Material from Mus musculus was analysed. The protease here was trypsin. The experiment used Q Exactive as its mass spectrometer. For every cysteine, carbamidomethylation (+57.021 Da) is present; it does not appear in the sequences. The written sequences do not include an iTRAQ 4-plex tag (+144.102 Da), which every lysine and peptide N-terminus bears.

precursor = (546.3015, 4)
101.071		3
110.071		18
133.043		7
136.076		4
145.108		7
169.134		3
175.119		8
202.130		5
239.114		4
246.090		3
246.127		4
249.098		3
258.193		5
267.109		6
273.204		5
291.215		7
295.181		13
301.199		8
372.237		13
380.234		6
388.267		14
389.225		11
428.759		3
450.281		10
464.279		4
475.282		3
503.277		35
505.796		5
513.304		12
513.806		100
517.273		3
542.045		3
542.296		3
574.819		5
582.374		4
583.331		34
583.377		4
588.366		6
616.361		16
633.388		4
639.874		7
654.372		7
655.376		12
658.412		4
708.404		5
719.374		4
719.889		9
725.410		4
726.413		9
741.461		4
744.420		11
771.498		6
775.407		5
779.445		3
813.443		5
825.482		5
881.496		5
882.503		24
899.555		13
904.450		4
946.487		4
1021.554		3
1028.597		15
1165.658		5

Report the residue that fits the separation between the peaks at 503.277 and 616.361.
The residue matching the gap of 113.084 is leucine or isoleucine (L/I), residue mass 113.084.

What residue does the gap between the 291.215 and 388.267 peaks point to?
With a residue mass of 97.053, proline (P) matches the gap of 97.052.

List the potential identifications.
LMNLQCIHEQLNRPK
Estimated probability: 98%

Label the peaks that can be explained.
101.071: imm Q, 110.071: imm H, 133.043: imm C(cam), 145.108: tag ion, 239.114: internal-HE-CO, 246.090: internal-MN, 249.098: internal-HE-H2O, 258.193: b(1), 267.109: internal-HE, 273.204: y(1)-H2O, 291.215: y(1), 388.267: y(2), 389.225: y(8)+++, 450.281: y(6)++, 475.282: a(3), 503.277: b(3), 505.796: y(7)-H2O++, 542.045: precursor-NH3++++, 542.296: precursor-NH3++++ isotope, 574.819: y(8)-NH3++, 583.331: y(8)++, 588.366: a(4), 616.361: b(4), 639.874: y(9)++, 658.412: y(4), 719.889: y(10)++, 726.413: b(5)-H2O, 744.420: b(5), 771.498: y(5), 775.407: y(11)-NH3++, 899.555: y(6), 904.450: b(6), 946.487: b(14)++, 1028.597: y(7), 1165.658: y(8)

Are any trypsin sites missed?
No site was missed.

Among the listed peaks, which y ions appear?
y1, y2, y4, y5, y6, y7, y8, y9 and y10.

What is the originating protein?
Dynein axonemal heavy chain 17 (Dnah17, Q69Z23), residues 232 to 246.

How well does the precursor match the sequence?
Taking 546.3011 as the calculated m/z, the error equals +0.7 ppm.